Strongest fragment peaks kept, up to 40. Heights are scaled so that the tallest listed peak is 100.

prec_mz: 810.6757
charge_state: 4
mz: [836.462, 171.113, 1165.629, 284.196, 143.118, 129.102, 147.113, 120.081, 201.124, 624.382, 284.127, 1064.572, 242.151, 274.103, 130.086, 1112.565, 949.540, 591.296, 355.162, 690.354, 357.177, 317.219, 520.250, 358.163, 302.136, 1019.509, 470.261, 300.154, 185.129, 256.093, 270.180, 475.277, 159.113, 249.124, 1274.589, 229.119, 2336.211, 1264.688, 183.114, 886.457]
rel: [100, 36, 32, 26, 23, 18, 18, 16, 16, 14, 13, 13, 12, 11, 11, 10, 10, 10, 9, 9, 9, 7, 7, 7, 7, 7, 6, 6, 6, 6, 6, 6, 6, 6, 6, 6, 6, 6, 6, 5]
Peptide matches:
#1 IGIADSVFTISVNGEKNTEVTDIPDHAVAVK (confidence 90%)
Mods: none
Calculated monoisotopic mass: 3238.6721 Da
Backbone bonds with an ion: 12 of 30
Assignments:
836.462,y8+
171.113,b2+
1165.629,y11+
284.196,b3+
143.118,a2+
129.102,y1-H2O+
147.113,y1+
120.081,imm F
201.124,int IS
624.382,y6+
284.127,int DSV-H2O
1064.572,y10+
242.151,int GIA
274.103,int ADS
130.086,y1-NH3+
949.540,y9+
357.177,int GIAD
317.219,y3+
520.250,int PDHAV
302.136,int DSV
470.261,b5+
300.154,int IAD
185.129,int IA
256.093,int ADS-H2O
270.180,int VAV
475.277,y9++
159.113,y3++
249.124,int FT
229.119,int EV
2336.211,y22+
1264.688,y12+
183.114,int IS-H2O

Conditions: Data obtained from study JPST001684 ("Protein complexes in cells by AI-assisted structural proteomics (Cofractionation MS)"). Sample origin: Bacillus subtilis subsp. subtilis str. 168. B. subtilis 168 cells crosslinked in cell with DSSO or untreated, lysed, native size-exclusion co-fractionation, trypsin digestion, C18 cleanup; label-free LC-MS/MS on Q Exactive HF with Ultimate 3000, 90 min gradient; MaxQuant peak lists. Sample details: strain: 168. Digestion: trypsin.